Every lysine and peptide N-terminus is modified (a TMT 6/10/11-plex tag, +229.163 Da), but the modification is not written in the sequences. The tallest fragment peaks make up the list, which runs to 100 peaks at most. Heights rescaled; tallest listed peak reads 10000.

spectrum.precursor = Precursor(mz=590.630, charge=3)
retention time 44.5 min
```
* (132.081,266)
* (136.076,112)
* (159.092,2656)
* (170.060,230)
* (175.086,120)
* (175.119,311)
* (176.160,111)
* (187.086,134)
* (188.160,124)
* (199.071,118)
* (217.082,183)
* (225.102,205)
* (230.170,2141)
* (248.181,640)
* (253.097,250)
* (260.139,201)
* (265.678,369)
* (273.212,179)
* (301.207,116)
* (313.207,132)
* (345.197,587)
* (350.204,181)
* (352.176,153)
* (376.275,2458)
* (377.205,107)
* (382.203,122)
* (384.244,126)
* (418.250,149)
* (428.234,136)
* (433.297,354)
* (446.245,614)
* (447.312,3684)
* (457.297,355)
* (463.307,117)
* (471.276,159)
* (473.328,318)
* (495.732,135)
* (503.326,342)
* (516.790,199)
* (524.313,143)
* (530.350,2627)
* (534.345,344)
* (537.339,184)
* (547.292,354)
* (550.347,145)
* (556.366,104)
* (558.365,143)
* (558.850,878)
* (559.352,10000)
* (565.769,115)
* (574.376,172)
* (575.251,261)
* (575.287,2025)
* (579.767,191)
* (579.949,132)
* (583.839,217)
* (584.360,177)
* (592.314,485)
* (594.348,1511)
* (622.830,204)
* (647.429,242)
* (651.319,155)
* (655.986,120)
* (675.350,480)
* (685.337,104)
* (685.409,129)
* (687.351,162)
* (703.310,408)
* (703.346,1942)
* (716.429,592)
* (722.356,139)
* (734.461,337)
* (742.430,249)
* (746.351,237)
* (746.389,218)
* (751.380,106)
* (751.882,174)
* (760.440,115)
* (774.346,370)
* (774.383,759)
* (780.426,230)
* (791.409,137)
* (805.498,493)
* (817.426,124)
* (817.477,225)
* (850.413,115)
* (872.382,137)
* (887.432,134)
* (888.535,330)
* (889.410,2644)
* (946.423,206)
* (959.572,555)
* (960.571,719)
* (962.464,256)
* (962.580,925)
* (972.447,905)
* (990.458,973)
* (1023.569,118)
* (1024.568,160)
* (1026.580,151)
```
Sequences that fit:
1. DTEQADTWM[Oxidation]AK (very strong, 99%)
Formula: C70[13C]8H122N16[15N]2O26S; Calculated monoisotopic mass: 1768.8707 Da; Intensity explained: 51%; Backbone bonds with an ion: 10 of 10; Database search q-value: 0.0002; Neutral mass: 1768.868 Da
Fragment assignments:
159.092,imm. W
230.170,cleaved tag
345.197,b1
376.275,y1
382.203,y4-NH3(2+)
418.250,a2
428.234,b2-H2O
446.245,b2
447.312,y2
530.350,y3-CH4SO
547.292,a3
575.287,b3
594.348,y3
675.350,a4
685.337,b4-H2O
703.346,b4
716.429,y4-CH4SO
746.389,a5
774.383,b5
780.426,y4
817.477,y5-CH4SO
872.382,b6-NH3
889.410,b6
962.464,a7
972.447,b7-H2O
990.458,b7

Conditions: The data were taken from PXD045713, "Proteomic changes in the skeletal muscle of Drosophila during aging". The analysed material came from Drosophila melanogaster. Protein cleavage by trypsin. Instrument: Orbitrap Fusion; fragmentation: HCD.